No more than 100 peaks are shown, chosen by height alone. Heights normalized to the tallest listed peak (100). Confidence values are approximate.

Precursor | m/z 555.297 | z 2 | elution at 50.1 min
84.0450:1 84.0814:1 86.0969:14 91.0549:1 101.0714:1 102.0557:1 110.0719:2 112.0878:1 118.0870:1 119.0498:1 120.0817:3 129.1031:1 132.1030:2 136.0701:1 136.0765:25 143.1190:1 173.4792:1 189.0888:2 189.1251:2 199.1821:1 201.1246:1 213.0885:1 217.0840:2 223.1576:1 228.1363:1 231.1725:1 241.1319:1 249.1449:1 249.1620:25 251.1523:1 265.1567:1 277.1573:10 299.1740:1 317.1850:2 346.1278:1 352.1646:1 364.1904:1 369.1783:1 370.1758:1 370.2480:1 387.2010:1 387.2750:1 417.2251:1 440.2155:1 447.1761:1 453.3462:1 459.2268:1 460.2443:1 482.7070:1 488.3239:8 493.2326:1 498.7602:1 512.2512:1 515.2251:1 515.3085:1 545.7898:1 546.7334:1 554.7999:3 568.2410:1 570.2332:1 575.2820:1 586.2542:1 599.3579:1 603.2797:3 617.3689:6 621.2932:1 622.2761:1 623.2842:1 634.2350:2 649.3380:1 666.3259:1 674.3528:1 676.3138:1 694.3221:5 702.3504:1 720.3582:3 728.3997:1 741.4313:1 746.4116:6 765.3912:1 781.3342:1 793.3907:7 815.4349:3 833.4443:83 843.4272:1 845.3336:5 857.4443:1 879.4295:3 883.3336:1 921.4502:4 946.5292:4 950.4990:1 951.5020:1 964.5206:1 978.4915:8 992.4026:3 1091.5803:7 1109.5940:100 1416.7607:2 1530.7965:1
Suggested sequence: YISEETRVL, very strong
Modified residues: none | Calculated mass: 1108.5764 Da | Bonds covered: 8 of 8 | Protein: Sister chromatid cohesion protein PDS5 homolog A (PDS5A, Q29RF7) | Residues: 1121-1129 | Neutral mass: 1108.579 Da
Interpreted peaks:
mz,ion
132.1030,y1
231.1725,y2
387.2750,y3
488.3239,y4
617.3689,y5
746.4116,y6
833.4443,y7
417.2251,y7++
946.5292,y8
277.1573,b2
364.1904,b3
493.2326,b4
622.2761,b5
879.4295,b7
440.2155,b7++
978.4915,b8
370.2480,y3-NH3
599.3579,y5-H2O
728.3997,y6-H2O
815.4349,y7-H2O
249.1620,a2
950.4990,a8
1109.5940,p
189.0888,internal SE-CO
201.1246,internal IS
217.0840,internal SE
346.1278,internal SEE
387.2010,internal ETR
447.1761,internal SEET
84.0450,imm(E-H2O)
86.0969,imm(L/I)
102.0557,imm(E)
112.0878,imm(R-NH3)
136.0765,imm(Y)
951.5020,a8 M+1
Looks chimeric with: HLDEQAVQGL [z=2] - y2 189.1251, b2 251.1523, y3 317.1850, b5 623.2842, b6 694.3221, b7 793.3907, b8 921.4502

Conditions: In terms of species, the sample is from Homo sapiens. Sample details: run type: fraction series; strain: SK-N-MC expressing HLA-A*02:01; material: cells; health: Ewing sarcoma; treatment: untreated; extract: HLA class I peptides (bb7.2 immunoprecipitation); fraction: 7. No protease was added before measurement. The spectra were recorded on Orbitrap Fusion.